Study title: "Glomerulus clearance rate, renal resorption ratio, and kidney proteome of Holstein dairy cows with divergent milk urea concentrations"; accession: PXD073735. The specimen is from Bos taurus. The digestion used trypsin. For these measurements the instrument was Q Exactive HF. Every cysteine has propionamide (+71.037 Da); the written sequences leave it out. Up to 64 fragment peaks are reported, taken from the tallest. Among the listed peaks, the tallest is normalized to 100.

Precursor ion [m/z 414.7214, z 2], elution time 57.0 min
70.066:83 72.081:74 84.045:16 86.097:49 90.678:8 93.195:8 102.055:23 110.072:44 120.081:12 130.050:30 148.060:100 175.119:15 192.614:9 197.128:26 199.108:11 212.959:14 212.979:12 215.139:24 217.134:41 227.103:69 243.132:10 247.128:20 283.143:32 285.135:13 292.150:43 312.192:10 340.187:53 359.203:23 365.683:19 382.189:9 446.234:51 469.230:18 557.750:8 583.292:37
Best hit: EIPEIVE
Estimated confidence: strong
Other possibilities: none found
Modifications: none; Mass error: +0.7 ppm; Matched intensity: 58%; Bonds covered: 5 of 6; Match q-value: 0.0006; Observed mass: 827.428 Da; Order not shown by the fragments: E1-I2
Identified fragments: {"70.066": "imm P", "72.081": "imm V", "84.045": "imm E-H2O", "86.097": "imm L/I", "102.055": "a1+", "130.050": "y1-H2O+", "148.060": "y1+", "199.108": "internal PE-CO", "215.139": "a2+", "227.103": "internal PE", "243.132": "b2+", "247.128": "y2+", "312.192": "a3+", "340.187": "b3+", "469.230": "b4+"}